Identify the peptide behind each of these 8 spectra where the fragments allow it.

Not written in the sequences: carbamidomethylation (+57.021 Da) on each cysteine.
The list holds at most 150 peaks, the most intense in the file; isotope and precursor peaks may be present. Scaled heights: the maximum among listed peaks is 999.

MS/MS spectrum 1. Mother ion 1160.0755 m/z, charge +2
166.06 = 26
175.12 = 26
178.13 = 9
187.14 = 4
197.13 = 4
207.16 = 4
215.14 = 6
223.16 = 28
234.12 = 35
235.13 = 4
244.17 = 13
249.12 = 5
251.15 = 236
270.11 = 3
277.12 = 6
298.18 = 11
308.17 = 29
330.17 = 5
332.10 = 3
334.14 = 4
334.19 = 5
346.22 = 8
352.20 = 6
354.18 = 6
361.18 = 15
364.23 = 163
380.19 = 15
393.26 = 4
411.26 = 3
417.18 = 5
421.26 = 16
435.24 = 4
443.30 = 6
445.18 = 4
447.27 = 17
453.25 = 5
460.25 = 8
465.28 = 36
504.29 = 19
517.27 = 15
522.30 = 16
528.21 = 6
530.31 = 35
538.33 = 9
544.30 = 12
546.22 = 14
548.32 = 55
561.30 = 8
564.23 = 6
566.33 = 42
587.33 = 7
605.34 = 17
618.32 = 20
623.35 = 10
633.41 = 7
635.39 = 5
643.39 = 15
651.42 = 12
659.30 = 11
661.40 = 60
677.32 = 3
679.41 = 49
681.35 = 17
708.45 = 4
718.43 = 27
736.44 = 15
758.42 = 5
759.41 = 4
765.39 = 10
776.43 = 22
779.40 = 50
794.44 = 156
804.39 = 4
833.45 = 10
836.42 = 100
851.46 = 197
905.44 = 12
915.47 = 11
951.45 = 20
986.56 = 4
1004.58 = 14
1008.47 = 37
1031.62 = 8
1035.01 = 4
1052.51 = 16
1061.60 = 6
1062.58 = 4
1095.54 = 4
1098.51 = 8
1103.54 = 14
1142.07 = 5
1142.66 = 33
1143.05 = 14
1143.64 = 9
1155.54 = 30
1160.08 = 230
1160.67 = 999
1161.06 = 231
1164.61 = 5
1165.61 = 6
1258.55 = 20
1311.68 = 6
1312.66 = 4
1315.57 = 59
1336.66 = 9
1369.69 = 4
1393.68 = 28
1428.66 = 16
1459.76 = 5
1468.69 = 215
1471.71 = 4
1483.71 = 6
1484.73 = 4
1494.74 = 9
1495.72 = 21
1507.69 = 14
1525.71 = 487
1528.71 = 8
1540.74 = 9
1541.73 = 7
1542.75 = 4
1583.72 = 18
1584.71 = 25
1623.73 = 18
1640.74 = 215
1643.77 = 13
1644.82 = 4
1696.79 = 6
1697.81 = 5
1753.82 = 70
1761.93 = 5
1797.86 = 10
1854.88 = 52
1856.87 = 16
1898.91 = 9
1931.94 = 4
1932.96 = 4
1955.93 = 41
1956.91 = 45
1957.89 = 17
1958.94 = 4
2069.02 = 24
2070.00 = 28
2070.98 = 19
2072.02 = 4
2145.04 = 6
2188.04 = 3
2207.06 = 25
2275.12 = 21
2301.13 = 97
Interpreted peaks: none
Candidate sequences: none found

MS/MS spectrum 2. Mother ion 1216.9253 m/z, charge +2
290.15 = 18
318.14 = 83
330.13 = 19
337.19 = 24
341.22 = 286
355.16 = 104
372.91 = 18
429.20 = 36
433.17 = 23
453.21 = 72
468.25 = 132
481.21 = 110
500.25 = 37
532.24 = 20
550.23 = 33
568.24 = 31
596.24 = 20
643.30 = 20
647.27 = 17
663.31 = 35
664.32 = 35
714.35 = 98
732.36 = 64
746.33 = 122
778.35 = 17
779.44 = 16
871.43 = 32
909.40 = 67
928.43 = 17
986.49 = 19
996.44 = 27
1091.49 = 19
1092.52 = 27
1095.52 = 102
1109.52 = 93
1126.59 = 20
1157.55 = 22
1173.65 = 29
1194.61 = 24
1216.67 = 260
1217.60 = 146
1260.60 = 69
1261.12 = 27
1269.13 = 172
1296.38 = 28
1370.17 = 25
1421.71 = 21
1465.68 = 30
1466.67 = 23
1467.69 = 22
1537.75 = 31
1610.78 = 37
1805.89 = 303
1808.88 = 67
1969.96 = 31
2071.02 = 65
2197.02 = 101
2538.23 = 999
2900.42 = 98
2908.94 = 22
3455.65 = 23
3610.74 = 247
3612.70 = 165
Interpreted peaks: none
Candidate sequences: no peptide assigned

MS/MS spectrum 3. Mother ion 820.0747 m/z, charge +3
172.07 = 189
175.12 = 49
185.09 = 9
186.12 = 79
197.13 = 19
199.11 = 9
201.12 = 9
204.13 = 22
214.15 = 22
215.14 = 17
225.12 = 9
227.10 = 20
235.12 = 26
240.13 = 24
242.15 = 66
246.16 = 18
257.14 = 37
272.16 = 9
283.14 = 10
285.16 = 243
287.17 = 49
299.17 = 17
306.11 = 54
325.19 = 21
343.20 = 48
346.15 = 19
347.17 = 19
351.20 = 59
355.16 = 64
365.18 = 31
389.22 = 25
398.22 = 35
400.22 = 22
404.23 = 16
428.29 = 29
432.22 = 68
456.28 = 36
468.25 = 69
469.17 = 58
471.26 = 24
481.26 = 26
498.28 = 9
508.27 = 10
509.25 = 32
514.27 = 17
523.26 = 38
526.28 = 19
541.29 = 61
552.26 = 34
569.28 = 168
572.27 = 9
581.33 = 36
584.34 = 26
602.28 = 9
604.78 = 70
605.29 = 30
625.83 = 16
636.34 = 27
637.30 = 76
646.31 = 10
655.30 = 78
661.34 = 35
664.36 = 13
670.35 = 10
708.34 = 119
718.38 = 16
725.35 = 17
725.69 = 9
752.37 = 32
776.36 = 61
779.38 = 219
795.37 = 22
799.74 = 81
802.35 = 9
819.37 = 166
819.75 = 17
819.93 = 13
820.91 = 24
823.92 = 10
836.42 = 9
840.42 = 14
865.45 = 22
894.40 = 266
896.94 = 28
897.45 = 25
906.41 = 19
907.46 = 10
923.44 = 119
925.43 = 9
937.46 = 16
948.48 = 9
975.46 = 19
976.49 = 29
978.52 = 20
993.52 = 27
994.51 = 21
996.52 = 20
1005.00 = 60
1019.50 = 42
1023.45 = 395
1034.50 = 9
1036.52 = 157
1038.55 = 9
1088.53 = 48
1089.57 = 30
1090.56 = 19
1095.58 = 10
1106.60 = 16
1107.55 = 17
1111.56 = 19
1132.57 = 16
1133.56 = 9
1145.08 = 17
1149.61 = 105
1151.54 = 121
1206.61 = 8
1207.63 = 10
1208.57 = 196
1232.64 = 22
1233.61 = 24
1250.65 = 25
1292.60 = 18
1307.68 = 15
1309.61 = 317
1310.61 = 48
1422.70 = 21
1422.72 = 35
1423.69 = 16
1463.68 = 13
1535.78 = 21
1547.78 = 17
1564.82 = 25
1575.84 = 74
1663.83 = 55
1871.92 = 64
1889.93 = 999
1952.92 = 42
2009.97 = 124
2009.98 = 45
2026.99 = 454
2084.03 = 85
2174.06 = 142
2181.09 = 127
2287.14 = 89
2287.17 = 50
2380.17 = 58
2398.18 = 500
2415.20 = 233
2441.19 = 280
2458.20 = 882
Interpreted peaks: none
Candidate sequences: no peptide assigned

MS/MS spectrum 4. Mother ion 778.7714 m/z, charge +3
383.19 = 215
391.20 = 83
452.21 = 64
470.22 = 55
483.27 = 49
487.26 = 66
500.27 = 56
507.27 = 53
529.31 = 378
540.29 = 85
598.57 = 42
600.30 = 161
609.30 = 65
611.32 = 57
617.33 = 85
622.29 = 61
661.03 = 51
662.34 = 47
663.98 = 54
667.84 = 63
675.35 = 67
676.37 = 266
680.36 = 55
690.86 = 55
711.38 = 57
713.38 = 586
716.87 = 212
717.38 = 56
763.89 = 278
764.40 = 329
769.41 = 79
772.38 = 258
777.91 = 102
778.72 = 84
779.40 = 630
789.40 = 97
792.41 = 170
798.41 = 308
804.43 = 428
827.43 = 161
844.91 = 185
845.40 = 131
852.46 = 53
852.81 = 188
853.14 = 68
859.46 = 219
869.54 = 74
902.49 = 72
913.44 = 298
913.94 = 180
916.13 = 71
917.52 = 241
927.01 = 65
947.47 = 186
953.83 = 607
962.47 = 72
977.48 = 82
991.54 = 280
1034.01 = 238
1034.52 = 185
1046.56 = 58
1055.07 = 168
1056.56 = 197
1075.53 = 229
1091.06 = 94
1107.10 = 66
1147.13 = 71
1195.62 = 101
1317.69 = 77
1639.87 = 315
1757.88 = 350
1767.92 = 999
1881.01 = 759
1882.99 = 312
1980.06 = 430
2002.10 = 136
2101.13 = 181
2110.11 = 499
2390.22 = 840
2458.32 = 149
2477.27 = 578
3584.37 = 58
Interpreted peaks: y5 529.31, y6 +F 676.37, y7 +Q 804.43, y8 +L 917.52, y17 1980.06, b8 869.54
Candidate sequences: {"KIITSINVFCQLLQFPGVTR": 0.90}

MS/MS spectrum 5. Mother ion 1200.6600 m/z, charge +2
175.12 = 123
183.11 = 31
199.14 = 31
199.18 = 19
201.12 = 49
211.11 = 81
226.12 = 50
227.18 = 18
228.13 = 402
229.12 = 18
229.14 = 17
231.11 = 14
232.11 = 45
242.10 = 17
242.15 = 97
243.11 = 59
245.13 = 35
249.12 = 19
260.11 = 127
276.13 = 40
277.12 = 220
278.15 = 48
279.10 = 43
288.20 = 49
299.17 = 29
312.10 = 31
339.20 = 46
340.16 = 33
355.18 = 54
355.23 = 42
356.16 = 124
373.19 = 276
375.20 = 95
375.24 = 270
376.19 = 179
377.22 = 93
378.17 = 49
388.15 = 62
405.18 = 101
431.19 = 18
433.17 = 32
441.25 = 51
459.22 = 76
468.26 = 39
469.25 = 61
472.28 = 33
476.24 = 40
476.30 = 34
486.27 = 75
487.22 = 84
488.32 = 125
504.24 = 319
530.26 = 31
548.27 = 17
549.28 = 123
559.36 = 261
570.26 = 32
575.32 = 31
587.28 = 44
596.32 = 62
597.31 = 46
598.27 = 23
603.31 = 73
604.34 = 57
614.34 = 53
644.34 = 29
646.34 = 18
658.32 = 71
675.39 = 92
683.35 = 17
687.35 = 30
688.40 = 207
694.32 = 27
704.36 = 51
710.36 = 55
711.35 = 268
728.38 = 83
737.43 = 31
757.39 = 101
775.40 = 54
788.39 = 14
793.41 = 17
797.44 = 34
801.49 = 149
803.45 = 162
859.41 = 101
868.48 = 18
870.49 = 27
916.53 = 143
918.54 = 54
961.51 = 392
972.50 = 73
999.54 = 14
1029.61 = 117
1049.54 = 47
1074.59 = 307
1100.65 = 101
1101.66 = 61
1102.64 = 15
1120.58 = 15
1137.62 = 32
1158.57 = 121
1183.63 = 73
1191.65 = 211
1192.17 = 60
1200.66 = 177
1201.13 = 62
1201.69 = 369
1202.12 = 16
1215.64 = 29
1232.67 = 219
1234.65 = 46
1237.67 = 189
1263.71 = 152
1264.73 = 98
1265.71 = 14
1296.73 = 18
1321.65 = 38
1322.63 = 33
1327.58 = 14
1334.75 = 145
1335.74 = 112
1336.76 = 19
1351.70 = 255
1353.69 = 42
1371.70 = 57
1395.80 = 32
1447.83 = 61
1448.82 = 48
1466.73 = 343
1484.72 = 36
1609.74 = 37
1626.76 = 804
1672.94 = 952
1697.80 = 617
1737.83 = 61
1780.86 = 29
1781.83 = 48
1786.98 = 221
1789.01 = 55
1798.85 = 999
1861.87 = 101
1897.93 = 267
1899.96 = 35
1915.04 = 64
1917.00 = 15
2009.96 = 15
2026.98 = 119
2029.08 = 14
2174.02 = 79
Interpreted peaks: none
Candidate sequences: no reliable match

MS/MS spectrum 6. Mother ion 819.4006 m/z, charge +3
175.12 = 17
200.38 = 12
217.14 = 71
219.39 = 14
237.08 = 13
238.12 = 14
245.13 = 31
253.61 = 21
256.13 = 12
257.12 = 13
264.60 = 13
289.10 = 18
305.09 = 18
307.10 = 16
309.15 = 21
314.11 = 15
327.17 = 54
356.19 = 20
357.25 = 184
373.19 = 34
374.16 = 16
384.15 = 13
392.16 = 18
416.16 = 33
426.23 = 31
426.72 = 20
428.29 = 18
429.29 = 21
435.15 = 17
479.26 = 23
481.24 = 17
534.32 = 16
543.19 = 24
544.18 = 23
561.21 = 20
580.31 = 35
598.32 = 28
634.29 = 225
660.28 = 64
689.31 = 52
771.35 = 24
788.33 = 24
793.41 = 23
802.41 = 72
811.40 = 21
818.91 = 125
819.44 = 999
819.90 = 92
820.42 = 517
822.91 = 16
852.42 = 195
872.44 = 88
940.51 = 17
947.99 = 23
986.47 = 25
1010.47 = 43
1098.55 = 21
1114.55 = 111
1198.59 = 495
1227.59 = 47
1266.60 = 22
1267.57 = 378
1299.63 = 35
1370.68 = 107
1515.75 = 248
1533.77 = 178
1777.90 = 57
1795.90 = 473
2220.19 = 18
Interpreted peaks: y1 +R 175.12, y7 872.44, y11 1198.59, y12 +T 1299.63, y13 +A 1370.68, y18 1795.90, y19^2 +V 947.99, b3 +SGC 305.09, b6 +QGA 561.21, b7 +V 660.28, y18-H2O 1777.90, b6-H2O 543.19, b6-NH3 544.18, b22-H2O^2 986.47, int. PGT-H2O 238.12, int. PGT 256.13, int. QGA 257.12, int. PGTA 327.17, int. QGAV 356.19, int. PGTAV 426.23
Candidate sequences: {"SGCQGAVPGTAVATPGTAPHTAQYR selected as M+1": 0.90}

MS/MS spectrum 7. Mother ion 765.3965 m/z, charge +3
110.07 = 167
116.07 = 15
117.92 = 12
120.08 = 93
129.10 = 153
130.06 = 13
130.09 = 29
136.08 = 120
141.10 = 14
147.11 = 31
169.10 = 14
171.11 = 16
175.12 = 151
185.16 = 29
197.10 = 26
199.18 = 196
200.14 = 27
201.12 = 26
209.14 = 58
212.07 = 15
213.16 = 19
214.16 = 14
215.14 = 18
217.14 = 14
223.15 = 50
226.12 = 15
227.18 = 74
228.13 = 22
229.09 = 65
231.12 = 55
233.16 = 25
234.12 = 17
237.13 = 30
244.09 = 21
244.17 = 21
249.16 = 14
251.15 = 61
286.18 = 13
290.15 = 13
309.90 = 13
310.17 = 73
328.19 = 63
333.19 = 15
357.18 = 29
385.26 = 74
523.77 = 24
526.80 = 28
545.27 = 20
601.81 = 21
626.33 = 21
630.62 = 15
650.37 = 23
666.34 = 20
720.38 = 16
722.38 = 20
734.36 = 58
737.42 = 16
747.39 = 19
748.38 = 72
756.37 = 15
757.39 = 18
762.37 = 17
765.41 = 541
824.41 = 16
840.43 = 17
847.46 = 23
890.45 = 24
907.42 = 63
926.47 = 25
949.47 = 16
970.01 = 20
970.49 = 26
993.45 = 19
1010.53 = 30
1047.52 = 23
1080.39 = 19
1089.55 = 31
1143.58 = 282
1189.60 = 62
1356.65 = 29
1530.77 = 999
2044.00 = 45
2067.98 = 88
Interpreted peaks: y1 +K 147.11, y2 +Y 310.17, y7 949.47, y8^2 +P 523.77, y9 +P 1143.58, y12^2 +SKH 748.38, y16^2 970.01, y17 +E 2067.98, b2 +IL 227.18, y1-H2O 129.10, y1-NH3 130.09, a2 199.18, int. LEN 357.18, Imm-H 110.07, Imm-Y 136.08
Candidate sequences: {"ILENIDTSKHPPPENWLYK": 0.85, "anything else": 0.15}

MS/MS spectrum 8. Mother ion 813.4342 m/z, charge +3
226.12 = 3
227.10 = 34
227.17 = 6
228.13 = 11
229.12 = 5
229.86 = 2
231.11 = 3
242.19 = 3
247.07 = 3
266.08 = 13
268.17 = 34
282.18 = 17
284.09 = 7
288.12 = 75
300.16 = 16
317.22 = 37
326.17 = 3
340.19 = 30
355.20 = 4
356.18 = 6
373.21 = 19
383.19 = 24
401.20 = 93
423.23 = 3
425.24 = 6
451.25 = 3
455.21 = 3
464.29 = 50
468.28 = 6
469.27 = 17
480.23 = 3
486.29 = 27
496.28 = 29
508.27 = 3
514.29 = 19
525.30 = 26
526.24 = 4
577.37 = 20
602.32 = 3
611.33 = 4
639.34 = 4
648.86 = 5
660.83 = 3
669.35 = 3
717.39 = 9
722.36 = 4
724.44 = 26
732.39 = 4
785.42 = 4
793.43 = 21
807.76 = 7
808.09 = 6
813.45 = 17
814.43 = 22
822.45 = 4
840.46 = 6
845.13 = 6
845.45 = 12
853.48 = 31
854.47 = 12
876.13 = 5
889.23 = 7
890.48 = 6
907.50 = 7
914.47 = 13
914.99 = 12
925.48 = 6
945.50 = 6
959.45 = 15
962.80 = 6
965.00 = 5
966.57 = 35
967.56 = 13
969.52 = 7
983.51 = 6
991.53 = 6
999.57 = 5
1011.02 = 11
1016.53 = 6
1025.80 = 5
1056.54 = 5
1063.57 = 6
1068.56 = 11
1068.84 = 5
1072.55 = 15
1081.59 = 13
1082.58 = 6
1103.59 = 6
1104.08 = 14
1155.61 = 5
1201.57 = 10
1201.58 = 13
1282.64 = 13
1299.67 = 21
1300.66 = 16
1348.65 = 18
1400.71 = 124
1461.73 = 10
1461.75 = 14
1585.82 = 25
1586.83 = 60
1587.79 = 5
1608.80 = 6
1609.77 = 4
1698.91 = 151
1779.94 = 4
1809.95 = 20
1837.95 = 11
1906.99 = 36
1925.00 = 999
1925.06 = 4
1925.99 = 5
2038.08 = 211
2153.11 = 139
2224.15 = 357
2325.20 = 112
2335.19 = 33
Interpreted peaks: none
Candidate sequences: none found

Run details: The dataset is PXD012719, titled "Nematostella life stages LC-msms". Material from Nematostella vectensis was analysed. The peptides come from proteins digested with trypsin. The mass spectrometer used for acquisition was Q Exactive. The software merged each recognised isotope cluster into one peak at charge 1.